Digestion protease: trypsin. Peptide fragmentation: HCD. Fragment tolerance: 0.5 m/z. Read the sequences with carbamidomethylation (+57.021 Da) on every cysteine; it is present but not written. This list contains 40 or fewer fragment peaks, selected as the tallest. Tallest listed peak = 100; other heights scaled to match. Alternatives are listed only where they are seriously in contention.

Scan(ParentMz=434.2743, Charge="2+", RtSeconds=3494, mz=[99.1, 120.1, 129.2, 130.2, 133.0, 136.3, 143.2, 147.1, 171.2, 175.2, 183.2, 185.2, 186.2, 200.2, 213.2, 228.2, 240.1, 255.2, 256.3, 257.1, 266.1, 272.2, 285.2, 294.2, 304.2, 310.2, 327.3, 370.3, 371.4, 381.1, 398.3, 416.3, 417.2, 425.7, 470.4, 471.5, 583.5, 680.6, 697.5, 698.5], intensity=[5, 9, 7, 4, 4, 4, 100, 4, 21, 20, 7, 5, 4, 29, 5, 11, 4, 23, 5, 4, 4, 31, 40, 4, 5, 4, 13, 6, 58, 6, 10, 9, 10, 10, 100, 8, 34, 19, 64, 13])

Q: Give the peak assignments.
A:
y1 175.2
y2 272.2
y3 371.4
y4 470.4
y5 583.5
y6 697.5
b2 171.2
b3 285.2
b4 398.3
y2-NH3 255.2
a2 143.2
precursor-H2O++ 425.7
y4 isotope 471.5
y6 isotope 698.5

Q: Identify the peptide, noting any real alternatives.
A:
- GINLVVPR (prob. 0.99)

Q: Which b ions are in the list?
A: b2, b3 and b4.

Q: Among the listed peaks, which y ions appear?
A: y1, y2, y3, y4, y5 and y6.

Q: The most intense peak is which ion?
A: m/z: 470.4 | Ion: y4 | Description: the last 4 residues (VVPR), charge 1+